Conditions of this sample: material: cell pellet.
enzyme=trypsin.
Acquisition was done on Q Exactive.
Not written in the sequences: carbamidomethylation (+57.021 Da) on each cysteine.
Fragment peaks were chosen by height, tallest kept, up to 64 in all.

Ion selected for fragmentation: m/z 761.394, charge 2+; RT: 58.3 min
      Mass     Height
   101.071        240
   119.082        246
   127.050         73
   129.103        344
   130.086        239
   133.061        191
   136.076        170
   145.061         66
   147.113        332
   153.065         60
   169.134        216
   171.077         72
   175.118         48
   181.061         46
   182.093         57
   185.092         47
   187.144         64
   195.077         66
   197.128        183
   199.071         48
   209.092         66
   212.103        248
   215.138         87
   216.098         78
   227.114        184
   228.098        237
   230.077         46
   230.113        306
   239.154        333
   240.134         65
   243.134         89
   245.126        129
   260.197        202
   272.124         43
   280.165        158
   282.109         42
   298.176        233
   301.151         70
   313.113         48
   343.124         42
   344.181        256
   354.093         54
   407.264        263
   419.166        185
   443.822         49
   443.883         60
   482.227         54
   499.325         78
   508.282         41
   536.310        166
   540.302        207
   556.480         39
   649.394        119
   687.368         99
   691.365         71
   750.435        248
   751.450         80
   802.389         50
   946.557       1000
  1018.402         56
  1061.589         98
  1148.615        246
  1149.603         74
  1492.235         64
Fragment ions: 147.113: y1 +K, 260.197: y2 +L, 407.264: y3 +F, 536.310: y4 +E, 649.394: y5 +L, 750.435: y6 +T, 946.557: y8 +PV, 1061.589: y9 +D, 1148.615: y10 +S, 145.061: b2 +GS, 129.103: y1-H2O, 130.086: y1-NH3, 127.050: b2-H2O, 228.098: b3-H2O, 280.165: PVT-H2O internal, 298.176: PVT internal, 344.181: TLE internal, 540.302: PVTLE internal, 687.368: PVTLEF internal, 101.071: immonium Q
First choice: GSTQSDPVTLEFLK
Match confidence: near certain
Mods: none
Bonds covered: 10 of 13
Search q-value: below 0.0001